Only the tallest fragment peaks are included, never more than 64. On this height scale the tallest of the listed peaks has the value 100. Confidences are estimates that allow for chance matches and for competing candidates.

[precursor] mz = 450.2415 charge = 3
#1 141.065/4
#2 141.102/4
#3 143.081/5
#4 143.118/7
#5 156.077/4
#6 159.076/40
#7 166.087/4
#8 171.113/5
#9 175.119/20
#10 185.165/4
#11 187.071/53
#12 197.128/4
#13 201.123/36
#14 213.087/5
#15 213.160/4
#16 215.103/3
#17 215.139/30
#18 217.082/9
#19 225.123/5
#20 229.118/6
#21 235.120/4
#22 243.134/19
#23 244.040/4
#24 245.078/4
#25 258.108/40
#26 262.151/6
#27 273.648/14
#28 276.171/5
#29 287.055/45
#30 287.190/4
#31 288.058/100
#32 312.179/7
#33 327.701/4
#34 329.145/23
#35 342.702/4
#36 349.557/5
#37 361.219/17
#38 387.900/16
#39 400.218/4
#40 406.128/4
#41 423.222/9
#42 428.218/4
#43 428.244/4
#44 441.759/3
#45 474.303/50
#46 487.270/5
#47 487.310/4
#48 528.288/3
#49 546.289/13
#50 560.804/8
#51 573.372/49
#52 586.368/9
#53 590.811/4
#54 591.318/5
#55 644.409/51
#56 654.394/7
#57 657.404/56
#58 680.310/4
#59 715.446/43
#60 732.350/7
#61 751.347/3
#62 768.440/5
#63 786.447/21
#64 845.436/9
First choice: DLFKLGEPHHR (confidence 90%)
Mods: none | Monoisotopic mass: 1347.7048 Da | Mass error: -1.6 ppm | Intensity explained: 14% | Bonds covered: 8 of 10 | Observed mass: 1347.703 Da | Order not fixed by the main ion series: D1-L2, G6-E7
Annotated peaks:
175.119: y1+
312.179: y2+
225.123: y3++
546.289: y4+
273.648: y4++
732.350: y6+
845.436: y7+
423.222: y7++
487.270: y8++
560.804: y9++
229.118: b2+
201.123: a2+

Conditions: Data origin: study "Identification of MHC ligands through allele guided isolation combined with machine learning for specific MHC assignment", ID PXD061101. Species: Homo sapiens. The study tests how the acetonitrile concentration used to elute MHC class I ligands from C18 cartridges changes which ligands are recovered, including modified peptides and allele-specific ligands. Immunoprecipitated MHC eluates from one cell line lysate were split and eluted with 5%, 20%, 35%, 50% acetonitrile or a sequential mix. The data also support a new MHC class I ligand prediction algorithm. W6/32 immunoprecipitation of MHC class I from CHAPS lysates, TFA elution, split onto C18 Sep-Pak with 5/20/35/50% ACN or sequential elution, C18 desalting; nanoLC (EASY-nLC 1200, C18-AQ, 44 min) on Orbitrap Exploris 480 / Q Exactive, DDA. Experimental condition: strain: LP-1; material: cell line MHC class I immunopeptides; extract: 20% acetonitrile C18 elution. No enzymatic digestion preceded the measurement of these peptides. Fragmentation | HCD.